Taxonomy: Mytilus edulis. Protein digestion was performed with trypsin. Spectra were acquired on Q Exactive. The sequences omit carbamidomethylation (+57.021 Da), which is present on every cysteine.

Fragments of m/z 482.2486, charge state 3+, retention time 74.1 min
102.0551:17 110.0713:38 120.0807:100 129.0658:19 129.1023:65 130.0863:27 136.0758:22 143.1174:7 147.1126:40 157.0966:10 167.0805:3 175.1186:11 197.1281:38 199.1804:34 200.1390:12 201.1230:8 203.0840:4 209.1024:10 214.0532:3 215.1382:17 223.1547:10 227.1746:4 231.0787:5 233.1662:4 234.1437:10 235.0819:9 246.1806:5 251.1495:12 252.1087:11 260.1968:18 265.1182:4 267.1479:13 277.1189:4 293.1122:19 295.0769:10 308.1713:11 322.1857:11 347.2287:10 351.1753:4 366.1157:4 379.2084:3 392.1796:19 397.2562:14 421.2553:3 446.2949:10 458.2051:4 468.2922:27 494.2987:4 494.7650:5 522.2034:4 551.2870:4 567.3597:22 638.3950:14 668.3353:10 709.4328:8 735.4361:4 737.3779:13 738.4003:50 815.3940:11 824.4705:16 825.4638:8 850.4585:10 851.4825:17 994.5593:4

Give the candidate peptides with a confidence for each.
GVM[+15.9949]M[+15.9949]AVDAAVAHLK (0.99)

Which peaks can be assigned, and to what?
147.1126	y1+
260.1968	y2+
397.2562	y3+
468.2922	y4+
567.3597	y5+
638.3950	y6+
709.4328	y7+
994.5593	y10+
157.0966	b2+
522.2034	b5+
130.0863	y1-NH3+
458.2051	b5-CH4SO+
129.1023	a2+
308.1713	internal VAH
322.1857	internal AHL
366.1157	internal M[+15.9949]M[+15.9949]A
379.2084	internal AVAH
421.2553	internal VAHL
110.0713	imm(H)

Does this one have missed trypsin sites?
It has none.

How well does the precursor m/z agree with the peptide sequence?
By calculation the m/z is 482.2477, which means an error of +1.8 ppm.

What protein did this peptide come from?
Heat shock protein 60 (MEDL_10529, A0A8S3QF81), residues 166 to 179.